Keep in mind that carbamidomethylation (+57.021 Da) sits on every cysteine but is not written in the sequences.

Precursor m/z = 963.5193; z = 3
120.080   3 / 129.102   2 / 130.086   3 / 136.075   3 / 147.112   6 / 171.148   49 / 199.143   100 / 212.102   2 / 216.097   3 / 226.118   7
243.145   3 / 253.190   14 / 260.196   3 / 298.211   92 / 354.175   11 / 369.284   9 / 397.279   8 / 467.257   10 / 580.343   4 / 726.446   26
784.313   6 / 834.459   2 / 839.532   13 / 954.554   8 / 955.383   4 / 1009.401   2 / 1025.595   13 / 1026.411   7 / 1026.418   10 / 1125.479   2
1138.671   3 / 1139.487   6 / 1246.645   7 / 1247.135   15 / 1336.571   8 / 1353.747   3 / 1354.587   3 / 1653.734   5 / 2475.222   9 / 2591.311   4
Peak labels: 147.112 (y1 +K), 260.196 (y2 +I), 726.446 (y6), 839.532 (y7 +L), 954.554 (y8 +D), 1025.595 (y9 +A), 1138.671 (y10 +L), 1246.645 (y23^2+), 2591.311 (y24 +V), 199.143 (b2 +VV), 298.211 (b3 +V), 397.279 (b4 +V), 129.102 (y1-H2O), 130.086 (y1-NH3), 2475.222 (y23-NH3), 467.257 (b9-H2O^2+), 171.148 (a2), 369.284 (a4), 216.097 (int. NT), 226.118 (int. PQ), 354.175 (int. PQQ), 580.343 (int. PQQLI)
Assignment: VVVVPADDRNN[+0.9840]GNAINTLADLPQQLIK
Posterior probability: 0.55
Other candidates: VVVVPADDRNNGN[+0.9840]AINTLADLPQQLIK [0.15]; VVVVPADDRN[+0.9840]NGNAINTLADLPQQLIK [0.15]
Positional isomers that this scan does not fully resolve.
Observed mass: 2887.536 Da

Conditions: The protease here was trypsin. Data were collected on Q Exactive. Fragment m/z values are singly charged equivalents where a charge could be assigned, and as recorded otherwise.